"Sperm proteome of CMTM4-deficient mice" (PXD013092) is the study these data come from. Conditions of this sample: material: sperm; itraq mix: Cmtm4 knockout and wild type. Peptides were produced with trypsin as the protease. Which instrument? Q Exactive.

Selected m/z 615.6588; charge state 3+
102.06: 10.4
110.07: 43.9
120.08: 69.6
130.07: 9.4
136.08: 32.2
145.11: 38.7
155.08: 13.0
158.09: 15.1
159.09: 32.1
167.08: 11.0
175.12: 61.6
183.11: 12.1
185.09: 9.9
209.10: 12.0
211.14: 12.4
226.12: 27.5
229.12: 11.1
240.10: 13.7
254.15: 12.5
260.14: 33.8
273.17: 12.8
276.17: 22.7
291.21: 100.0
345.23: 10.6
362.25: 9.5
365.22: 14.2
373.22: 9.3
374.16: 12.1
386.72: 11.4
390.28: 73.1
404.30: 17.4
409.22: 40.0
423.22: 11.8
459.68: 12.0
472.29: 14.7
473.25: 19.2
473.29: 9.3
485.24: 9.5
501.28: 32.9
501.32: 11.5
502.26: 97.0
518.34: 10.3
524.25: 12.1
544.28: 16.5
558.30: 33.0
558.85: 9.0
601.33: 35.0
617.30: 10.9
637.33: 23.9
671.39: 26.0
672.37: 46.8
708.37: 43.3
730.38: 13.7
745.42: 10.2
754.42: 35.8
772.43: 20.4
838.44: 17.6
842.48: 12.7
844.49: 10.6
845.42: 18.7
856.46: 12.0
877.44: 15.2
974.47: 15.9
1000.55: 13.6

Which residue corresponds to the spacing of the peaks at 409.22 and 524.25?
The separation is 115.03, consistent with aspartate (D) at residue mass 115.03.

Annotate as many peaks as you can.
ion	m/z
y1 +R	175.12
y3 +SF	409.22
y4 +D	524.25
y5 +I	637.33
y6 +A	708.37
y7 +H	845.42
y7²⁺	423.22
y8 +E	974.47
b1 +[iTRAQ4plex]-D	260.14
b2 +L	373.22
b3 +Q	501.28
b4 +G	558.30
b5 +L	671.39
b6 +T	772.43
b8 +VE	1000.55
y1-NH3	158.09
b6-H2O	754.42
a2	345.23
a3	473.29
imm(E)	102.06
imm(H)	110.07
imm(F)	120.08
cleaved tag	145.11

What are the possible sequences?
[iTRAQ4plex]-DLQGLTVEHAIDSFR (prob. 0.99)

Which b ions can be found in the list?
b1, b2, b3, b4, b5, b6 and b8.

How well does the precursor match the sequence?
Taking 615.6589 as the calculated m/z, the error equals -0.2 ppm.